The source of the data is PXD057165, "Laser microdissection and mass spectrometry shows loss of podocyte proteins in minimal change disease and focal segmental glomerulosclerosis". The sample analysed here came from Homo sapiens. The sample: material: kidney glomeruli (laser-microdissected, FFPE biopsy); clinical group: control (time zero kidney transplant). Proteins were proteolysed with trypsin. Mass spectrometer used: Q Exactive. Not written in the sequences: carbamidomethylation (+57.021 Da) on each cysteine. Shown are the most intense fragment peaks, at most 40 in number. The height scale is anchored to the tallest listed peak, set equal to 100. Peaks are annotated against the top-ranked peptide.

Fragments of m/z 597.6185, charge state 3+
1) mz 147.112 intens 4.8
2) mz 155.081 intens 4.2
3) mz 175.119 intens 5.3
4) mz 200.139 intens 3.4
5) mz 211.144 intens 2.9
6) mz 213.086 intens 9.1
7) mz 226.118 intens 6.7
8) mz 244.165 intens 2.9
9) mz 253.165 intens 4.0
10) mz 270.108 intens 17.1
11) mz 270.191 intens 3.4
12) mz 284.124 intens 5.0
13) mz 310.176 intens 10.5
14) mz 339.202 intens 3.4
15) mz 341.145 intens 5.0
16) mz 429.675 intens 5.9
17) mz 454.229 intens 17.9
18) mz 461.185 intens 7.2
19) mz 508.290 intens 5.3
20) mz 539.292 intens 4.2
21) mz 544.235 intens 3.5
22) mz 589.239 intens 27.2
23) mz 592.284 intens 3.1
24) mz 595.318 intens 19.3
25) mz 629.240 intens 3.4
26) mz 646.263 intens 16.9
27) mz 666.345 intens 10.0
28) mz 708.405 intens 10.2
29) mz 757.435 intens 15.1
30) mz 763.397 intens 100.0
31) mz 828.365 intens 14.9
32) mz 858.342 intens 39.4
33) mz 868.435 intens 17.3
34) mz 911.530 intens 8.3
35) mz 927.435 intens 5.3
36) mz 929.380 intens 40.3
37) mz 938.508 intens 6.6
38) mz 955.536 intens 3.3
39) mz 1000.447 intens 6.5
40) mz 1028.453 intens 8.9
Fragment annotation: none
Best hit: unknown